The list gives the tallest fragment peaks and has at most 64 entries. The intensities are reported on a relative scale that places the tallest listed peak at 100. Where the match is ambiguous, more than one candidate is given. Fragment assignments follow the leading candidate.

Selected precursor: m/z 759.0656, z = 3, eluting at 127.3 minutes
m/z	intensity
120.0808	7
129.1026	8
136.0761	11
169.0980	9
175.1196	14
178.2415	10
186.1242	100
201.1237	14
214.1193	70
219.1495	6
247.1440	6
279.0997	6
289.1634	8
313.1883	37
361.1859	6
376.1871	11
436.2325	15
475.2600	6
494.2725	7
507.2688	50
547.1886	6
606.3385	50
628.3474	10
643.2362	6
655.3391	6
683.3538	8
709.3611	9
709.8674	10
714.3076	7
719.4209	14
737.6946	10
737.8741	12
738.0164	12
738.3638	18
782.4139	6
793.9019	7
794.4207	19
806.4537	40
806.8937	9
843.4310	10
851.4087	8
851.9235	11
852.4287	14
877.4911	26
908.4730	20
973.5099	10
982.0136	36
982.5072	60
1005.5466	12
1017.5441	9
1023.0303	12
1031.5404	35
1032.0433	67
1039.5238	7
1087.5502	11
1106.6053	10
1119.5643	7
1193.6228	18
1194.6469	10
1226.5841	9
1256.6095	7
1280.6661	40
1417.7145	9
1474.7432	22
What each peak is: {"175.1196": "y1 +R", "289.1634": "y2 +N", "436.2325": "y3 +F", "507.2688": "y4 +A", "606.3385": "y5 +V", "719.4209": "y6 +L", "806.4537": "y7 +S", "877.4911": "y8 +A", "1005.5466": "y9 +Q", "1106.6053": "y10 +T", "1193.6228": "y11 +S", "1280.6661": "y12 +S", "1417.7145": "y13 +H", "709.3611": "y13++", "1474.7432": "y14 +G", "737.8741": "y14++", "794.4207": "y15++ +I", "851.9235": "y16++ +D", "908.4730": "y17++ +L", "982.0136": "y18++ +F", "1031.5404": "y19++ +V", "214.1193": "b2 +NV", "313.1883": "b3 +V", "494.2725": "y9-H2O++", "1023.0303": "y19-NH3++", "186.1242": "a2", "201.1237": "internal SL", "219.1495": "internal VF-CO", "247.1440": "internal VF", "376.1871": "internal FLD", "475.2600": "internal VFLD", "120.0808": "F immonium", "709.8674": "y13++ M+1", "852.4287": "y16++ M+1", "982.5072": "y18++ M+1", "1032.0433": "y19++ M+1"}
Match: NVVFLDIGHSSTQASLVAFNR, confident
Chemical formula: C101H159N29O31; Mass error: -0.3 ppm; Order not fixed by the main ion series: N1-V2

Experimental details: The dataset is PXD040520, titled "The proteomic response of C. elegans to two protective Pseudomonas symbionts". Sample species: Caenorhabditis elegans. Proteolytic enzyme: trypsin. The fragmentation method was HCD, and the measurements were made on Orbitrap Fusion Lumos.